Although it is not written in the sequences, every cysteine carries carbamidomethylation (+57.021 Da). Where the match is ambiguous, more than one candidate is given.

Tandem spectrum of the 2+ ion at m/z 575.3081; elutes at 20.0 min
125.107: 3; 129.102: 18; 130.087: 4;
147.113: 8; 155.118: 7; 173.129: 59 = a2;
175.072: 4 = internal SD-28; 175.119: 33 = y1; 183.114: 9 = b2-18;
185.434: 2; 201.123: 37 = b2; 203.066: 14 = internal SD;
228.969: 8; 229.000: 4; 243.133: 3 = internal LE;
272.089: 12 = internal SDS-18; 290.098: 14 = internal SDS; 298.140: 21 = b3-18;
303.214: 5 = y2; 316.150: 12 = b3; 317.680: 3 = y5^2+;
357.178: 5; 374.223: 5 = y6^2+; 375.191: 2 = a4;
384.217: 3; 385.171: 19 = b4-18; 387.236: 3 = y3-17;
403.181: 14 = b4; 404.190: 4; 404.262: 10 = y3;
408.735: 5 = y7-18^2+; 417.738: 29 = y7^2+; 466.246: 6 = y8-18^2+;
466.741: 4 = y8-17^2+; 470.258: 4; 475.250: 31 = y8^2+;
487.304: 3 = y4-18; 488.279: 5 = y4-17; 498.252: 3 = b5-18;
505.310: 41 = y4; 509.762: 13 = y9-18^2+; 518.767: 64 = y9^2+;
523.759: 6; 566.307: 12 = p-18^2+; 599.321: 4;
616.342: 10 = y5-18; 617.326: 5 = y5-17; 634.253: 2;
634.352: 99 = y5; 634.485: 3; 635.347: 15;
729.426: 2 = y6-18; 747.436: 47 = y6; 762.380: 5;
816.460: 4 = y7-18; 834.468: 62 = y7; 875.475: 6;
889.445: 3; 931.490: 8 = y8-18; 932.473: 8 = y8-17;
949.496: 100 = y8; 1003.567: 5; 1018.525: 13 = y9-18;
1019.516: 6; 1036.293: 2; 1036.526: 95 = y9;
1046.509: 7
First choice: LSDSLETTKR
P(correct): 99%
Elemental formula: C47H84N14O19 | Intensity explained: 87% | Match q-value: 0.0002 | Residues whose order the peaks leave open: none

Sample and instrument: The sample: organism: Metallosphaera javensis; material: whole cells; treatment: none (host monoculture). The peptides result from digestion with trypsin. Instrument = Orbitrap Exploris 480; fragmentation = HCD.